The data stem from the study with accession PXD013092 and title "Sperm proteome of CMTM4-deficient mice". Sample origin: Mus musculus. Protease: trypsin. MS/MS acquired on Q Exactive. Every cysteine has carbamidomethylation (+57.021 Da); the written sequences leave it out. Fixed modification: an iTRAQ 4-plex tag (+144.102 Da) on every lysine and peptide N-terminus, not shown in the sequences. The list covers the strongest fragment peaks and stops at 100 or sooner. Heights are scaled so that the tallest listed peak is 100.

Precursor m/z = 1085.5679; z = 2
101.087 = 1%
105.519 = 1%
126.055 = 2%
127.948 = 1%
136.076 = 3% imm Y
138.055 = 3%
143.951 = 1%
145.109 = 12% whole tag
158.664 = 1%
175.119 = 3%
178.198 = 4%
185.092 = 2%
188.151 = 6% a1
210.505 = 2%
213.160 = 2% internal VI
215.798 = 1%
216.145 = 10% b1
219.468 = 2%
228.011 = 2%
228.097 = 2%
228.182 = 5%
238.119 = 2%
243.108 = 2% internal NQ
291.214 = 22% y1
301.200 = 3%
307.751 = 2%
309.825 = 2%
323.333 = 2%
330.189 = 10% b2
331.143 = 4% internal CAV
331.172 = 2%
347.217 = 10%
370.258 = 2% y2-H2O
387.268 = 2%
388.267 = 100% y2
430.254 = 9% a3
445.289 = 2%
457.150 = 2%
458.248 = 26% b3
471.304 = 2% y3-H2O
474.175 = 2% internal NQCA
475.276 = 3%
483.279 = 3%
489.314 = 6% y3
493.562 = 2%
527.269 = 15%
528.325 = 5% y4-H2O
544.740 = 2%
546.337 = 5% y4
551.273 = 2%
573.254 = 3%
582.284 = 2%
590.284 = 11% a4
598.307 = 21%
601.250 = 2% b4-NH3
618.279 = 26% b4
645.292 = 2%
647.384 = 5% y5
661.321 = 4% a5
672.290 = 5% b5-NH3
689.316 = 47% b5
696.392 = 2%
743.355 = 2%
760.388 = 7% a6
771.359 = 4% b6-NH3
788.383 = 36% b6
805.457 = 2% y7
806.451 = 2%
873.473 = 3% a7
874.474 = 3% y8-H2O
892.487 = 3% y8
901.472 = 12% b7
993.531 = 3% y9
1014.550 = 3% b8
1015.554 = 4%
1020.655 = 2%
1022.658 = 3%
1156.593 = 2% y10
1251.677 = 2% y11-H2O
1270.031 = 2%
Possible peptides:
1. ANQCAVILYTSGTTGTPK	99%
Calculated mass: 2169.1343 Da
Error: -6.0 ppm
Intensity explained: 76%
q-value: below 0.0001
Protein match: Long-chain-fatty-acid--CoA ligase ACSBG2 (Acsbg2, Q2XU92)
Location: 218-235
Species: Mus musculus
Order not fixed by the main ion series: G12-T13